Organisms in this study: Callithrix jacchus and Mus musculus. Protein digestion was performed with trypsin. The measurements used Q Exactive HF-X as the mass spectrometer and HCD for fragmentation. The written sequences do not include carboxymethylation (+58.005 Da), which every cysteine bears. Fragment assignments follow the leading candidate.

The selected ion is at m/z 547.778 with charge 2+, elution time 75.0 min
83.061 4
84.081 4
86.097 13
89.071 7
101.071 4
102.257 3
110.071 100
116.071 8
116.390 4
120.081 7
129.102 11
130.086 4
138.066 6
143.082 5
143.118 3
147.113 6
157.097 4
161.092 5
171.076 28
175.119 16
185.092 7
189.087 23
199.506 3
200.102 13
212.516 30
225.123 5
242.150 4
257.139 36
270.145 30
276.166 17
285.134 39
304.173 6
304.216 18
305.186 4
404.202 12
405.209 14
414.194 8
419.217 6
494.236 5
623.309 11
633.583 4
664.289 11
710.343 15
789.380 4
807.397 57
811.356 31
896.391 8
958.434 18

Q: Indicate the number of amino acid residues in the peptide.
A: A total of 11 residues.

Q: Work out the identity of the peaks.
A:
147.113 y1 +K
305.186 y3 +SA
419.217 y4 +N
623.309 y6 +GF
710.343 y7 +S
807.397 y8 +P
404.202 y8++
189.087 b2 +ST
129.102 y1-H2O
130.086 y1-NH3
789.380 y8-H2O
171.076 b2-H2O
270.145 b3-H2O
161.092 a2
84.081 imm(K-NH3)
120.081 imm(F)

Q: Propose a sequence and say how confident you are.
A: STVPSGFNSAK
Estimated probability: 99%

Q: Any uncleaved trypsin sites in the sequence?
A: Count: 0.

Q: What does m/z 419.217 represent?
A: Assignment for m/z 419.217: y4, i.e. the last 4 residues (NSAK), charge 1+.